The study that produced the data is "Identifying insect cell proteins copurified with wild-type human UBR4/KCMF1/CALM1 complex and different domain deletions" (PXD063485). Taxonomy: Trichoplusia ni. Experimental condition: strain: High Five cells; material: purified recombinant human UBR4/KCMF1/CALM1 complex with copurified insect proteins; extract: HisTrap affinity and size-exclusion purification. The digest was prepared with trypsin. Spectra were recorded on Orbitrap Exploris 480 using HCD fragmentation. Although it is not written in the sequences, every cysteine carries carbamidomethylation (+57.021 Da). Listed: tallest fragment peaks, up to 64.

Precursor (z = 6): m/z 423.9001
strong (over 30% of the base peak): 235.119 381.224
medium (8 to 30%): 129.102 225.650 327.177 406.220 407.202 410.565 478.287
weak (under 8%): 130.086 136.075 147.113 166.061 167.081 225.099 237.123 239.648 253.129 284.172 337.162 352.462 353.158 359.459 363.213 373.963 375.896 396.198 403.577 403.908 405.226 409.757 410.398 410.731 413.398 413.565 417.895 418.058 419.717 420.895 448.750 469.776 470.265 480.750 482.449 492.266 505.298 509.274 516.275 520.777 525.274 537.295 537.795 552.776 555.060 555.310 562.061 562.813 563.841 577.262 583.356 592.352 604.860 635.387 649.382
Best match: LRAHLARHVATAHGSGEGARPVM(ox)K
Confidence: high, 90%
Mods: oxidation on M23
Elemental formula: C107H180N40O30S
Theoretical neutral mass: 2537.3510 Da
Precursor mass error: +2.3 ppm
Backbone bonds with an ion: 7 of 23
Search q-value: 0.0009
Observed mass: 2537.357 Da
Residues the ladder does not order: L1-H4, L5-R7, H8-A10, T11-A12, G14-S15, G16-M23
Annotation:
y1 +K	147.113
y9^2+	480.750
y11^2+ +GS	552.776
b4	478.287
b4^2+	239.648
b7^2+ +LAR	409.757
b10^3+ +HVA	375.896
b12^2+ +TA	649.382
y1-18	129.102
y1-17	130.086
y4-17^2+	237.123
y9-64^2+	448.750
y11-64^2+	520.777
b8-17^2+	469.776
b11-18^2+	604.860
p-18^6+	420.895